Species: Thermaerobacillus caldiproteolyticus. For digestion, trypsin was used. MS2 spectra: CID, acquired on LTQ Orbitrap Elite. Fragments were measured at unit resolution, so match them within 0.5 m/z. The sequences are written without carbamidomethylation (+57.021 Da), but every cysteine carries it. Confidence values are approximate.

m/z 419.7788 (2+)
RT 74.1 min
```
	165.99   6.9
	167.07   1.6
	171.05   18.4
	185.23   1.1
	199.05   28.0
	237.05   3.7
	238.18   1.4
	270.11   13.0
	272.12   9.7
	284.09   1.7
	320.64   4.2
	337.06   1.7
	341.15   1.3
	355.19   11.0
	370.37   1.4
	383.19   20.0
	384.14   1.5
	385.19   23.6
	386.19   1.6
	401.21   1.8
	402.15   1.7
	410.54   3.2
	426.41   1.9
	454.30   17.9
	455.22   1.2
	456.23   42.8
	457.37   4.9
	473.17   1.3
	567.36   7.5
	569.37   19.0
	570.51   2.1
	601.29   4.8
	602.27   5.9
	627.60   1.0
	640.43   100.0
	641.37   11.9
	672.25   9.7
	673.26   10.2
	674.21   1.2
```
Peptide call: VVALALPR (confidence 0.99)
PTMs: none | Formula: C39H71N11O9 | Calculated monoisotopic mass: 837.5436 Da | Precursor error: -0.7 ppm | Bond coverage: 5 of 7 | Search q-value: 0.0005 | From protein: Nonribosomal peptide synthetase DhbF (HNR31_002825, A0A7V9Z8P6) | Taxon: Thermaerobacillus caldiproteolyticus | Observed mass: 837.543 Da
Identified fragments: y2 at 272.12 | y3 at 385.19 | y4 at 456.23 | y5 at 569.37 | y6 at 640.43 | y6 2+ at 320.64 | b2 at 199.05 | b3 at 270.11 | b4 at 383.19 | b5 at 454.30 | b6 at 567.36 | a2 at 171.05 | a4 at 355.19 | b4 M+1 at 384.14 | y3 M+1 at 386.19 | b5 M+1 at 455.22 | y4 M+1 at 457.37 | y5 M+1 at 570.51 | y6 M+1 at 641.37